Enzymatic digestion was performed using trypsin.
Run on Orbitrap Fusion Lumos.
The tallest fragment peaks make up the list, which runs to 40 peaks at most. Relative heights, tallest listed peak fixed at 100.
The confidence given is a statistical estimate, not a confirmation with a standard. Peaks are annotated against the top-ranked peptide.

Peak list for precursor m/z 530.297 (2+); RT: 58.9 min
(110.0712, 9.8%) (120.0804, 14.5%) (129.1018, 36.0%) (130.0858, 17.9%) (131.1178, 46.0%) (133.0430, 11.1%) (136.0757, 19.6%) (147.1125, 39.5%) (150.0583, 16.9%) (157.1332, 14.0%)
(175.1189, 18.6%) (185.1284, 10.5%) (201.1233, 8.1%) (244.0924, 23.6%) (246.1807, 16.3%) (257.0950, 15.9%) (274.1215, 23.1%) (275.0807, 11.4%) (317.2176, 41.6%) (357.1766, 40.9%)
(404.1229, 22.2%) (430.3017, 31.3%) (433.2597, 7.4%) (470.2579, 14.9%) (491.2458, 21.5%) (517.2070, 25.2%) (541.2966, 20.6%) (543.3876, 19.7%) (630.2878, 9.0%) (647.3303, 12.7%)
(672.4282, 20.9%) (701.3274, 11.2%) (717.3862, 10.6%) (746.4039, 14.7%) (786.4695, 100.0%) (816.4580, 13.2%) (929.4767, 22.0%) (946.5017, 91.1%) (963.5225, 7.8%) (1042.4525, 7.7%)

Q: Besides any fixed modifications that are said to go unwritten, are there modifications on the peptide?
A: Yes, carbamidomethylation on C2.

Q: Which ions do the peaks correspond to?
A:
ion	m/z
y7	786.4695
y8	946.5017
y3	317.2176
NEI internal	357.1766
y1	147.1125
y1-H2O	129.1018
y4	430.3017
b4	517.2070
NE internal	244.0924
b2	274.1215
C(+57.02)NE internal	404.1229
y8-NH3	929.4767
y6	672.4282
y5	543.3876
y1-NH3	130.0858
y2	246.1807
NEII internal	470.2579
IA-CO internal	157.1332
C(+57.02)N internal	275.0807
immonium C(cam)	133.0430
IA internal	185.1284
b5	630.2878

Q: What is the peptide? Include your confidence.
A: LC(+57.02)NEIIAVK
Reliability: very high
Could also be: none

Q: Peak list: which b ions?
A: b2, b4 and b5.

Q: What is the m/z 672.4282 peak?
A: The ion at m/z 672.4282 is y6, corresponding to the last 6 residues (EIIAVK), charge 1+.

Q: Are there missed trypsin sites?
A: No, none.